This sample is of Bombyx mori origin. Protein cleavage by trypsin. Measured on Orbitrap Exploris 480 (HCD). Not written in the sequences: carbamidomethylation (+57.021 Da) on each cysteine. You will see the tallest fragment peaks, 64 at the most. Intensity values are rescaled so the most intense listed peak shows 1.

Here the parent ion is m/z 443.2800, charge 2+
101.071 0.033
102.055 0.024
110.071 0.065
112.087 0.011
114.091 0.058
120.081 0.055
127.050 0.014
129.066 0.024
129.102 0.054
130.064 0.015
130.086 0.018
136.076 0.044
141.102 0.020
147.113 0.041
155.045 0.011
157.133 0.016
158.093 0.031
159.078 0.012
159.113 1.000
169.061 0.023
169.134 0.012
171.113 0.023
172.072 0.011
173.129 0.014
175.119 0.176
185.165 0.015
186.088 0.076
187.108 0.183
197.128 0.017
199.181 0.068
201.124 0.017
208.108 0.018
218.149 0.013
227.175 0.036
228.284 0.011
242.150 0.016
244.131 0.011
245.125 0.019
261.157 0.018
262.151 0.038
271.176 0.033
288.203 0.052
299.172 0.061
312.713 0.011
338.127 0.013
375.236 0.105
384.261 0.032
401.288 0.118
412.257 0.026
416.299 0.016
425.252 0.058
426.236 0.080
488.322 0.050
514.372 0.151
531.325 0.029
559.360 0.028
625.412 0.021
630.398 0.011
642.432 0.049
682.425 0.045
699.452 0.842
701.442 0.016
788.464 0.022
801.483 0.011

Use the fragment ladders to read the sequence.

The precursor, m/z 443.2800 with charge state 2+, has neutral mass 884.545 Da.

y series read C-terminus first; origin at water plus a proton (19.018):
y1 175.119: +156.101 = R
y2 288.203: +113.084 = L/I
y3 401.288: +113.085 = L/I
y4 514.372: +113.084 = L/I
y5 642.432: +128.060 = Q
y6 699.452: +57.020 = G
From the last y ion up to MH+: 186.10 = tentatively S + V, order unknown

From a start of one proton (1.007), the b ions read from the N-terminal end:
b2 187.108: +186.101 = tentatively S + V, order unknown
b3 244.131: +57.023 = G

These steps get as far as [186.101 Da]GQLLLR, leaving the gaps open. Mass does not tell L from I, so L stands for either.

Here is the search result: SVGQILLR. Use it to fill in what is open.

Gap 186.101 -> SV (186.100)
Calculated mass 884.544 Da; observed 884.545 Da.

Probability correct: 99%
Assigned peaks: 101.071 [immonium Q], 112.087 [immonium R-NH3], 158.093 [y1-NH3+], 159.113 [a2+], 175.119 [y1+], 186.088 [int GQ], 187.108 [b2+], 199.181 [int IL-CO], 227.175 [int IL], 242.150 [int QI], 244.131 [b3+], 271.176 [y2-NH3+], 288.203 [y2+], 299.172 [int GQI], 384.261 [y3-NH3+], 401.288 [y3+], 412.257 [int GQIL], 514.372 [y4+], 642.432 [y5+], 682.425 [y6-NH3+], 699.452 [y6+]